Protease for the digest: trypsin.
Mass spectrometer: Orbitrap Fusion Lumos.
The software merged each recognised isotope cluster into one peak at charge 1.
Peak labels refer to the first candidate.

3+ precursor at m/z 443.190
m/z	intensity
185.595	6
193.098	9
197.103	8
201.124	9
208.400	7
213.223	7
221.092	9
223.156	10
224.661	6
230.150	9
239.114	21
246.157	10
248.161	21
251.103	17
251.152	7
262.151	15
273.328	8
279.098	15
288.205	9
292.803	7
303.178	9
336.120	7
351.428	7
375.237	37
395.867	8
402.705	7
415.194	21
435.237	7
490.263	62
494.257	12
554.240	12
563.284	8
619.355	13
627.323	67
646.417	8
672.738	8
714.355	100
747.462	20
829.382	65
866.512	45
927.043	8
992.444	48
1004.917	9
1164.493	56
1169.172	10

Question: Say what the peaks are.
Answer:
* 262.151 = y2
* 375.237 = y3
* 490.263 = y4
* 627.323 = y5
* 714.355 = y6
* 829.382 = y7
* 415.194 = y7(2+)
* 992.444 = y8
* 554.240 = y9(2+)
* 1164.493 = y10
* 221.092 = b2
* 336.120 = b3
* 193.098 = a2
* 201.124 = int(IS)
* 251.103 = int(DY-CO)
* 279.098 = int(DY)

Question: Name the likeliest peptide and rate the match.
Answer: YGDYDSHDISR (confident, 99%)

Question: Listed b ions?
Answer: b2 and b3.